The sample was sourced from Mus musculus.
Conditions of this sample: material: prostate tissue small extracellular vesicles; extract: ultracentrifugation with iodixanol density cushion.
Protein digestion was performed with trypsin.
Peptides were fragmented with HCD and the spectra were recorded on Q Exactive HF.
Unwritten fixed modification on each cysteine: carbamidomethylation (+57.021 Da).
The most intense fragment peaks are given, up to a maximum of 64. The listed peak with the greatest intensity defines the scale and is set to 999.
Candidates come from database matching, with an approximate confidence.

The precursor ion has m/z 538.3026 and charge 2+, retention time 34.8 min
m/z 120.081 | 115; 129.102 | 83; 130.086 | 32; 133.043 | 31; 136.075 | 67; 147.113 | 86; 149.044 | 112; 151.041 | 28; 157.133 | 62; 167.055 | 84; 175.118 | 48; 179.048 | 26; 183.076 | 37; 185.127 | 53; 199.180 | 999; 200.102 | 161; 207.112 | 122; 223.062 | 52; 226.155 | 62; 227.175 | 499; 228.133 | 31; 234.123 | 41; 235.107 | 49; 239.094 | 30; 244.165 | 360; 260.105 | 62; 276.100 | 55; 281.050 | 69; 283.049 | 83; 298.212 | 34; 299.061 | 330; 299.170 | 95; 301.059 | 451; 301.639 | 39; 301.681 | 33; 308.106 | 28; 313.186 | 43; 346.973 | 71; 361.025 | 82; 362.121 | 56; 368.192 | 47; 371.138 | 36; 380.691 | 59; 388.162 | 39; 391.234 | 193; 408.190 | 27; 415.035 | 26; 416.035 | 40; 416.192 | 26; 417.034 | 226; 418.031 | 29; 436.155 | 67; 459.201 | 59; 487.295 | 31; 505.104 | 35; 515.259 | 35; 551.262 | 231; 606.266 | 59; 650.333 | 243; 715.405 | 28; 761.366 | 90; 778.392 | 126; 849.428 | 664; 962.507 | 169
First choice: ILAQVCFPK (high)
PTMs: only the fixed ones; Calculated monoisotopic mass: 1074.5896 Da; Matched intensity: 63%; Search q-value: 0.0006; Protein: Mucin-2 (Fcgbpl1, E9PVG8); Protein positions: 2057-2065; Residues the ladder does not order: none
Peaks accounted for:
- immonium F, 120.081
- y(1)-H2O, 129.102
- y(1)-NH3, 130.086
- immonium C(cam), 133.043
- y(1), 147.113
- int(LA-CO), 157.133
- int(LA), 185.127
- a(2), 199.180
- int(AQ), 200.102
- y(2)-H2O, 226.155
- b(2), 227.175
- int(QV), 228.133
- y(2), 244.165
- int(VC), 260.105
- b(3), 298.212
- int(AQV), 299.170
- int(CF), 308.106
- int(LAQ), 313.186
- int(QVC), 388.162
- y(3), 391.234
- int(AQVC), 459.201
- y(4), 551.262
- y(5), 650.333
- y(6)-NH3, 761.366
- y(6), 778.392
- y(7), 849.428
- y(8), 962.507